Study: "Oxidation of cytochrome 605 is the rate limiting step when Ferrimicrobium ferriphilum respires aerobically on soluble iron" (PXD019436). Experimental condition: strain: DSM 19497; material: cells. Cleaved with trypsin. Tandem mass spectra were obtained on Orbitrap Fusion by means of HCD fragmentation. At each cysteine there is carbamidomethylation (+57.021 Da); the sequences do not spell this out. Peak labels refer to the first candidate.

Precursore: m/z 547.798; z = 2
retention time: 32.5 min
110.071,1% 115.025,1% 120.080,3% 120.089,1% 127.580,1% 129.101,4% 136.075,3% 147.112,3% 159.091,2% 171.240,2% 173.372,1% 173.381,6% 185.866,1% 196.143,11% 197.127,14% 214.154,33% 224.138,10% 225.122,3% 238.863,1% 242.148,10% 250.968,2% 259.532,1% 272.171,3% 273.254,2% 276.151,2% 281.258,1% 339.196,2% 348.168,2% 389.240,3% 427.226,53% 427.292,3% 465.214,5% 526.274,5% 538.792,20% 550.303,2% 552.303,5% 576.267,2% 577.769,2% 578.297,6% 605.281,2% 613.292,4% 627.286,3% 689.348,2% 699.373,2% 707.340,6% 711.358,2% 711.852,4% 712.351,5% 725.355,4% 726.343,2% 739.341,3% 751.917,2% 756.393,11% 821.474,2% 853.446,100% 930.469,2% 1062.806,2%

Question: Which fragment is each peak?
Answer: 120.080 Imm-F, 129.101 y1-H2O, 136.075 Imm-Y, 147.112 y1, 214.154 a2, 224.138 b2-H2O, 225.122 b2-NH3, 242.148 b2, 276.151 y2, 339.196 b3, 389.240 y3, 427.226 y7^2, 465.214 int. PGFY, 526.274 b5-NH3, 538.792 parent-H2O^2, 552.303 y4, 578.297 int. PGFYL, 699.373 y5, 707.340 int. PGFYLE, 756.393 y6, 853.446 y7, 930.469 b8-H2O

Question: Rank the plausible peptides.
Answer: {"QLPGFYLEK": "almost certain"}

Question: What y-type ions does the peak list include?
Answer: y1, y2, y3, y4, y5, y6 and y7.

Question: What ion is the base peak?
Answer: For m/z 853.446, the assignment is y7: the last 7 residues (PGFYLEK), charge 1+.

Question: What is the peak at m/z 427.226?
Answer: At m/z 427.226 the ion is y7^2, which denotes the last 7 residues (PGFYLEK), charge 2+.

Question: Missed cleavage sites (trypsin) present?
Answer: Missed cleavages: none.